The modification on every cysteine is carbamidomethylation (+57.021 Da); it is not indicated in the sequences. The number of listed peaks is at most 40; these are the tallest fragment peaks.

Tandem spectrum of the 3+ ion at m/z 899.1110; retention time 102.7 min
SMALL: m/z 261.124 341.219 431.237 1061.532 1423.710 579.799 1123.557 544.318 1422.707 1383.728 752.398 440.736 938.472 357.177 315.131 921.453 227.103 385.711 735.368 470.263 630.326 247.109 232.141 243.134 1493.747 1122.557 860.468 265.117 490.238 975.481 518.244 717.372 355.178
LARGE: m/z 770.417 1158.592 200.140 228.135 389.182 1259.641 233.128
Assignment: NILENPAWYTAYTPYQPEIAQGR (very strong)
Monoisotopic mass: 2694.3078 Da
Precursor mass error: +1.2 ppm
Bonds covered: 14 of 22
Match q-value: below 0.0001
Precursor neutral mass: 2694.311 Da
Fragment ions:
232.141,y2
431.237,y4
544.318,y5
770.417,y7
385.711,y7(2+)
1061.532,y9
1158.592,y10
579.799,y10(2+)
1259.641,y11
630.326,y11(2+)
1422.707,y12
1493.747,y13
228.135,b2
341.219,b3
470.263,b4
752.398,b7
938.472,b8
440.736,y8-H2O(2+)
735.368,b7-NH3
921.453,b8-NH3
200.140,a2
227.103,int(PE)
233.128,int(PY-CO)
243.134,int(LE)
247.109,int(YT-H2O)
261.124,int(PY)
265.117,int(YT)
355.178,int(PAW)
357.177,int(LEN)
389.182,int(PYQ)
518.244,int(PAWY)
1423.710,y12 iso1

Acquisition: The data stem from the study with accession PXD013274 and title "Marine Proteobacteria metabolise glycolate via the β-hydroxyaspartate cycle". Taxon: Paracoccus denitrificans PD1222. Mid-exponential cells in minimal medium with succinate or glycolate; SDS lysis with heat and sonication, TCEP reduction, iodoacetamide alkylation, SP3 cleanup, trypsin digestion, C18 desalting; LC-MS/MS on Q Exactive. Experimental condition: strain: PD1222; material: cells; time: mid-exponential phase; extract: SDS lysate, tryptic peptides (SP3). Peptides were produced with trypsin as the protease. Mass spectrometer used: Q Exactive.